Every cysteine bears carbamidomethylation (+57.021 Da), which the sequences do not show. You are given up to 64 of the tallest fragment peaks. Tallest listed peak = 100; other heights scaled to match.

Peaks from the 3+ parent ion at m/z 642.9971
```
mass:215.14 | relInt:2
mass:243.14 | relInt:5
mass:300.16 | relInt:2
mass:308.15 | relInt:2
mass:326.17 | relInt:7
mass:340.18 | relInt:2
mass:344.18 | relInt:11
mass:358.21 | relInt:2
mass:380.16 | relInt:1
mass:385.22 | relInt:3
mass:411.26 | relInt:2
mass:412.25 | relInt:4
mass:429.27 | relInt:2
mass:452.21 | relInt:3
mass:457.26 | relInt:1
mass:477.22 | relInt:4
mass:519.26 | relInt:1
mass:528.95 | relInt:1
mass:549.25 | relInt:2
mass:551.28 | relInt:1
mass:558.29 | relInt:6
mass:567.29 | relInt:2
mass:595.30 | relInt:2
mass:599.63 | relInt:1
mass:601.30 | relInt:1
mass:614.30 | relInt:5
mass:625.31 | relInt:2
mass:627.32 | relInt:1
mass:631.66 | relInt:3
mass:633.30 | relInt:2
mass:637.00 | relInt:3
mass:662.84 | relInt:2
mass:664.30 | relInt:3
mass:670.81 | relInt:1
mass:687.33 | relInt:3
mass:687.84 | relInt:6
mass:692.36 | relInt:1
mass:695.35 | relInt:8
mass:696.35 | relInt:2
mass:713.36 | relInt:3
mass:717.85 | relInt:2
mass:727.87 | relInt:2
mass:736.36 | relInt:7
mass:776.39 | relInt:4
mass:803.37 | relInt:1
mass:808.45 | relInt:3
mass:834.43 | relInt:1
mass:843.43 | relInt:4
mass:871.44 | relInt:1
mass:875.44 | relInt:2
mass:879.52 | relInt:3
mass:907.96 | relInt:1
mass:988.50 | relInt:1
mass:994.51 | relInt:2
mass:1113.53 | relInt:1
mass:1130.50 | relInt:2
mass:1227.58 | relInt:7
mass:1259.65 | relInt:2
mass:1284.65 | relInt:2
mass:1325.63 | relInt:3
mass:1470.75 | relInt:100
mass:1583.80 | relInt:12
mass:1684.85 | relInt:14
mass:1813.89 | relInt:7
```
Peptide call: LETIPNAGHWLHAENPK 0.99
Modified residues: none | Calculated mass: 1925.9748 Da | Mass error: -2.8 ppm | Matched intensity: 64% | Bond coverage: 9 of 16 | Measured neutral mass: 1925.969 Da
Peaks accounted for:
```
mass:215.14 | relInt:2 | label:a2
mass:243.14 | relInt:5 | label:b2
mass:300.16 | relInt:2 | label:n/a
mass:308.15 | relInt:2 | label:n/a
mass:326.17 | relInt:7 | label:b3-H2O
mass:340.18 | relInt:2 | label:n/a
mass:344.18 | relInt:11 | label:b3
mass:358.21 | relInt:2 | label:y3
mass:380.16 | relInt:1 | label:n/a
mass:385.22 | relInt:3 | label:n/a
mass:411.26 | relInt:2 | label:n/a
mass:412.25 | relInt:4 | label:n/a
mass:429.27 | relInt:2 | label:a4
mass:452.21 | relInt:3 | label:n/a
mass:457.26 | relInt:1 | label:b4
mass:477.22 | relInt:4 | label:internal-PNAGH
mass:519.26 | relInt:1 | label:n/a
mass:528.95 | relInt:1 | label:n/a
mass:549.25 | relInt:2 | label:n/a
mass:551.28 | relInt:1 | label:b10-H2O²⁺
mass:558.29 | relInt:6 | label:y5
mass:567.29 | relInt:2 | label:n/a
mass:595.30 | relInt:2 | label:n/a
mass:599.63 | relInt:1 | label:n/a
mass:601.30 | relInt:1 | label:n/a
mass:614.30 | relInt:5 | label:n/a
mass:625.31 | relInt:2 | label:n/a
mass:627.32 | relInt:1 | label:n/a
mass:631.66 | relInt:3 | label:n/a
mass:633.30 | relInt:2 | label:n/a
mass:637.00 | relInt:3 | label:p-H2O³⁺
mass:662.84 | relInt:2 | label:n/a
mass:664.30 | relInt:3 | label:n/a
mass:670.81 | relInt:1 | label:n/a
mass:687.33 | relInt:3 | label:n/a
mass:687.84 | relInt:6 | label:n/a
mass:692.36 | relInt:1 | label:n/a
mass:695.35 | relInt:8 | label:y6
mass:696.35 | relInt:2 | label:n/a
mass:713.36 | relInt:3 | label:n/a
mass:717.85 | relInt:2 | label:n/a
mass:727.87 | relInt:2 | label:n/a
mass:736.36 | relInt:7 | label:n/a
mass:776.39 | relInt:4 | label:b14-H2O²⁺
mass:803.37 | relInt:1 | label:n/a
mass:808.45 | relInt:3 | label:n/a
mass:834.43 | relInt:1 | label:y15-NH3²⁺
mass:843.43 | relInt:4 | label:n/a
mass:871.44 | relInt:1 | label:n/a
mass:875.44 | relInt:2 | label:n/a
mass:879.52 | relInt:3 | label:n/a
mass:907.96 | relInt:1 | label:n/a
mass:988.50 | relInt:1 | label:n/a
mass:994.51 | relInt:2 | label:y8
mass:1113.53 | relInt:1 | label:n/a
mass:1130.50 | relInt:2 | label:n/a
mass:1227.58 | relInt:7 | label:n/a
mass:1259.65 | relInt:2 | label:y11
mass:1284.65 | relInt:2 | label:n/a
mass:1325.63 | relInt:3 | label:n/a
mass:1470.75 | relInt:100 | label:y13
mass:1583.80 | relInt:12 | label:y14
mass:1684.85 | relInt:14 | label:y15
mass:1813.89 | relInt:7 | label:y16
```

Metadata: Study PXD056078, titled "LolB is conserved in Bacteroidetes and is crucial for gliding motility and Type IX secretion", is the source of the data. Sample species: Flavobacterium johnsoniae. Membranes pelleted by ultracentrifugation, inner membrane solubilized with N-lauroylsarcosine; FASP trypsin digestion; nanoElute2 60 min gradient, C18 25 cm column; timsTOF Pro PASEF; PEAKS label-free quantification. The digest was prepared with trypsin. Acquired on timsTOF Pro.